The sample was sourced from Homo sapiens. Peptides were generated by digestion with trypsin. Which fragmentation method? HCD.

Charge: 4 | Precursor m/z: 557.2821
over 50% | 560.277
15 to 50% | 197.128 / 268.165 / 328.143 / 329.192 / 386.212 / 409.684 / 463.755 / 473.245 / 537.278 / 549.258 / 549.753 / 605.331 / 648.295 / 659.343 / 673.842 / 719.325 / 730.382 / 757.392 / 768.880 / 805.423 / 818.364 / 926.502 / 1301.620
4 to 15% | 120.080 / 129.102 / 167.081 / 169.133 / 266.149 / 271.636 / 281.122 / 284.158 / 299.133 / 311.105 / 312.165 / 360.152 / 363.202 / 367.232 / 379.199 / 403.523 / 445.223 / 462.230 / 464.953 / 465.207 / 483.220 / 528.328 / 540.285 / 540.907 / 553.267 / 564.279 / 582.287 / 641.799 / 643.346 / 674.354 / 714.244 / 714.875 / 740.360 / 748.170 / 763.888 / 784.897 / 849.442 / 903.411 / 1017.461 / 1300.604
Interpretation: FSGVAGEAPSNPSVPVAVSSGPGR, near certain
PTMs: none | Molecular formula: C96H152N28O33 | Calculated monoisotopic mass: 2225.1077 Da | Error: -3.8 ppm | Intensity explained: 54% | Cleavages seen: 11 of 23 | From protein: FH1/FH2 domain-containing protein 1 (FHOD1, Q9Y613) | Residues: 1021-1044 | Neutral mass: 2225.099 Da | Residues the ladder does not order: F1-A5, G6-E7, A8-S10, P12-V14, P15-V16, P22-R24
Matched peaks: 120.080: immonium F, 169.133: internal VP-CO, 197.128: internal VP, 266.149: internal PSV-H2O, 268.165: internal PVA, 271.636: y6-H2O++, 281.122: internal PSN-H2O, 284.158: internal PSV, 299.133: internal PSN, 312.165: y3-NH3+, 329.192: y3+, 367.232: internal VPVA, 386.212: y4+, 462.230: b5+, 463.755: y10++, 473.245: y5+, 483.220: internal PSNPS, 560.277: y6+, 582.287: internal PSNPSV, 605.331: y13++, 648.295: b7+, 659.343: y7+, 730.382: y8+, 903.411: b10+, 926.502: y10+, 1017.461: b11+, 1300.604: b14+